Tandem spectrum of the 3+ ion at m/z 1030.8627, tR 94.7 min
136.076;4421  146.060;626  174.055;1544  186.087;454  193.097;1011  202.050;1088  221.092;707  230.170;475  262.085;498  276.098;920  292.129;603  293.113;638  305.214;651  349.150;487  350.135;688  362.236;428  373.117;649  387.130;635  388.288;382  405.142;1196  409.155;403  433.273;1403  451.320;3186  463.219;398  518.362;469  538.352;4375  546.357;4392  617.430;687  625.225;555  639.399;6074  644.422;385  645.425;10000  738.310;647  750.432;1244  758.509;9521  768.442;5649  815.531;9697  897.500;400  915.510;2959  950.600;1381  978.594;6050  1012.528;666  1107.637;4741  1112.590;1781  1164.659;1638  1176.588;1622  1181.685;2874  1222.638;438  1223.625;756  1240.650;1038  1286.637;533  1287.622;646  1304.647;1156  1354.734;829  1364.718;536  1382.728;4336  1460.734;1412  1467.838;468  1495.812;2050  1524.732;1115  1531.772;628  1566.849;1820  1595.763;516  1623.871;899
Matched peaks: b4 (645.43), b6 (815.53), b5 (758.51), y3 (639.40), b7 (978.59), y4 (768.44), b8 (1107.64), imm Y (136.08), b3 (546.36), y2 (538.35), b10 (1382.73), y1 (451.32), y5 (915.51), b11 (1495.81), b12 (1566.85), y7-CH4SO (1112.59), b9 (1164.66), y7 (1176.59), y10-CH4SO (1460.73), b2 (433.27), a7 (950.60), y4-H2O (750.43), int. EGW(diox) (405.14), y8 (1304.65), y10 (1524.73), y8-CH4SO (1240.65), int. GY-CO (193.10), int. GW(diox) (276.10), b13 (1623.87), a10 (1354.73), int. GY (221.09), int. GYE (350.14), a4 (617.43), y6-NH3 (1012.53), whole tag (305.21), y8-NH3 (1287.62), int. YE (293.11), int. EGW(diox)-H2O (387.13), y11-CH4SO (1531.77), int. YQ (292.13), b10-H2O (1364.72), y8-H2O (1286.64), y11 (1595.76), int. M(ox)N (262.09), int. GYQ (349.15), a3 (518.36), b1 (362.24), int. M(ox)NF (409.16), y5-H2O (897.50), int. LGYE (463.22)
Peptide call: (tmtpro)-GALVLGYEGW(diox)LAGYQM(ox)NFETSK(tmtpro)
Match probability: 0.90
Mods: a TMTpro tag on the N-terminus, dioxidation on W10, oxidation on M16 and a TMTpro tag on K22
Explained intensity: 91%
From protein: Non-selective voltage-gated ion channel VDAC1 (Vdac1, Q9Z2L0)
Taxon: Rattus norvegicus
Neutral mass: 3089.566 Da
Residues the ladder does not order: M16-N17

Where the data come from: The sample comes from Rattus norvegicus. Sample conditions: material: hippocampus; time: aged (70 weeks old at start); tmt mix: ethanol gavage and water gavage rats; fraction: 14. The sample was digested using trypsin. Data acquired on Q Exactive HF.